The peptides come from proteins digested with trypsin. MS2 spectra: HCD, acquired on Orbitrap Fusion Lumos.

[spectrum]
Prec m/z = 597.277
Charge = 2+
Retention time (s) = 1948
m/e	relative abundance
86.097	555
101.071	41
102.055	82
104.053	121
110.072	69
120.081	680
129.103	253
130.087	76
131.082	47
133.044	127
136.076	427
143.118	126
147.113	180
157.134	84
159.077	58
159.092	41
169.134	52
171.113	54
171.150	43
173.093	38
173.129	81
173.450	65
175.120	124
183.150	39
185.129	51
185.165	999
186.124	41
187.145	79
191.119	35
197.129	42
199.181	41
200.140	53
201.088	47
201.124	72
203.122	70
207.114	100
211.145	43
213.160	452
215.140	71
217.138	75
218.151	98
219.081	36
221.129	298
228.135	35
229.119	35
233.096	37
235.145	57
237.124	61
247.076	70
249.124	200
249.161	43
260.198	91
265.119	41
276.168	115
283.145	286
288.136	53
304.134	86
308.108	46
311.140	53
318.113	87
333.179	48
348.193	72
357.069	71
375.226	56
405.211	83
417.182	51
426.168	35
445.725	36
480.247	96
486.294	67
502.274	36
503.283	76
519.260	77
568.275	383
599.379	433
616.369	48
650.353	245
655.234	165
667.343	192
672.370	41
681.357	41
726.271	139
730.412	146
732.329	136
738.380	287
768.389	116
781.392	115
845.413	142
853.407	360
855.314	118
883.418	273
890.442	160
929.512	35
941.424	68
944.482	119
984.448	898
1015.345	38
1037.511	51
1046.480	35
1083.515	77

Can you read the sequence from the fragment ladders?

Given a precursor m/z of 597.277 and a charge of 2+, the neutral mass equals 1192.539 Da.

y ions read from the C-terminal end; the starting point is water plus a proton (19.018):
y1 175.120: +156.102 = R
y3 405.211: +230.091 = maybe E + T, or M + V; order not shown
y4 568.275: +163.064 = Y
y5 681.357: +113.082 = L/I
y6 768.389: +87.032 = S
y7 883.418: +115.029 = D
y8 1046.480: +163.062 = Y
Spacing between the final y ion and MH+: 147.07 = F

In the b series, reading runs from the N-terminus and begins at a proton (1.007):
b2 311.140: +310.133 = maybe F + Y; order not shown
b3 426.168: +115.028 = D

Together the steps give FYDSLY<gap 230.091>R, with each open stretch written as its mass. L is written for L/I.

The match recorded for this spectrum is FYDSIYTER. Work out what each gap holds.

230.091: TE, 230.090 by calculation
Peptide mass: 1192.540 Da (calculated).

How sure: very high, 99%
Fragment ions: 86.097 -> imm(L/I), 102.055 -> imm(E), 120.081 -> imm(F), 136.076 -> imm(Y), 175.120 -> y1, 283.145 -> a2, 311.140 -> b2, 405.211 -> y3, 426.168 -> b3, 568.275 -> y4, 681.357 -> y5, 768.389 -> y6, 883.418 -> y7, 1046.480 -> y8